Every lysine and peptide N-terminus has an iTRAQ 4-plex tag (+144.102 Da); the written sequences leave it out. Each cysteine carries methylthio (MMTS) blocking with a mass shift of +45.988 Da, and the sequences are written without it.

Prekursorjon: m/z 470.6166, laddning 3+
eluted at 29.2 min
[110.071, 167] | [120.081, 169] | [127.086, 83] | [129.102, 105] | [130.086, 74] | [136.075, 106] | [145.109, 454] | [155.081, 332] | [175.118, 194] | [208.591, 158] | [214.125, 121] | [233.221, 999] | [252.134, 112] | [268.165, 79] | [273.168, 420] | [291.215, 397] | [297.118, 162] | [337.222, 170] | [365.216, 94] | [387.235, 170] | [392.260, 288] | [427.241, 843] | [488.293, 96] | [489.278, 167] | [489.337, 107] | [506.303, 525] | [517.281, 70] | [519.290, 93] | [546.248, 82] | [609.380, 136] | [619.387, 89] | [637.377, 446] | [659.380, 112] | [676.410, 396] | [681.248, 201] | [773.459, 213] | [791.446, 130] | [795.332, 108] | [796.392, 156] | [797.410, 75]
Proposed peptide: QPGPLPGLNTK (confidence 0.99)
Formula: C58[13C]6H108N16[15N]2O17; Monoisotopic mass: 1408.8282 Da; Mass error: -0.2 ppm; Bonds covered: 8 of 10; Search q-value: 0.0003; Measured neutral mass: 1408.828 Da
Explained peaks: 291.22 = y1, 392.26 = y2, 506.30 = y3, 619.39 = y4, 676.41 = y5, 773.46 = y6, 387.24 = y6++, 273.17 = b1, 427.24 = b3, 637.38 = b5, 791.45 = b7, 488.29 = y3-H2O, 489.28 = y3-NH3, 659.38 = y5-NH3, 609.38 = a5, 127.09 = internal PG-CO, 155.08 = internal PG, 252.13 = internal PGP, 268.17 = internal GPL, 365.22 = internal PGPL, 519.29 = internal PGPLPG, 145.11 = whole tag

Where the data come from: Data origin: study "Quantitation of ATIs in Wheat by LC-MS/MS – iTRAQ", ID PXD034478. The study covers Triticum aestivum and Triticum turgidum subsp. durum. Experimental condition: material: wholemeal flour (grain); extract: total extractable protein (50% 1-propanol, Tris-HCl, DTT), tryptic peptides; itraq mix: control cultivar (114, 116) and ATI-silenced line (115, 117). Protease for the digest: trypsin. Note that the instrument was Q Exactive HF.